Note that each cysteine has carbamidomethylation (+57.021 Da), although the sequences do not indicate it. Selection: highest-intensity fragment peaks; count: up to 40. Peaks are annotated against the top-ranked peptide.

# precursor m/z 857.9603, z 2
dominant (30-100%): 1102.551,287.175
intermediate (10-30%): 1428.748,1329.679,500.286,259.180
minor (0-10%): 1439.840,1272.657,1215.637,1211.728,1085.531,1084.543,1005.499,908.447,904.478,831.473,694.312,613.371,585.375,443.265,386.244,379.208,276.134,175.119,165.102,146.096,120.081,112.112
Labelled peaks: y1 +R 175.119; y3 +GF 379.208; y6 +AED 694.312; y8 +TL 908.447; y9 +P 1005.499; y10 +P 1102.551; y11 +L 1215.637; y12 +G 1272.657; y13 +G 1329.679; y14 +V 1428.748; b2 +[Delta:H(2)C(2)]-IF 287.175; b3 +V 386.244; b4 +G 443.265; b5 +G 500.286; b6 +L 613.371; y10-18 1084.543; y10-17 1085.531; a1 112.112; a2 259.180; a6 585.375; Imm-F 120.081
Call: [Delta:H(2)C(2)]-IFVGGLPPTLAEDGFR
Posterior probability: 85%
Theoretical neutral mass: 1713.9090 Da; Cleavages seen: 10 of 15; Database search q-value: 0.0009; Neutral mass: 1713.906 Da; Stretches of unproven order: I1-F2, T9-L10, A11-D13, G14-F15

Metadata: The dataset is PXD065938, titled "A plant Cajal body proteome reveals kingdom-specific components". The analysed material came from Nicotiana benthamiana. Recorded for this sample: material: leaf nuclear fractions and isolated Cajal bodies; extract: fluorescence-activated sorted nuclei and particles, crosslink reversed; method: label-free, Orbitrap Exploris 480, top20 HCD; pooled peak list. For digestion, trypsin was used. Fragment peaks have been charge-reduced to 1+ wherever their charge could be determined.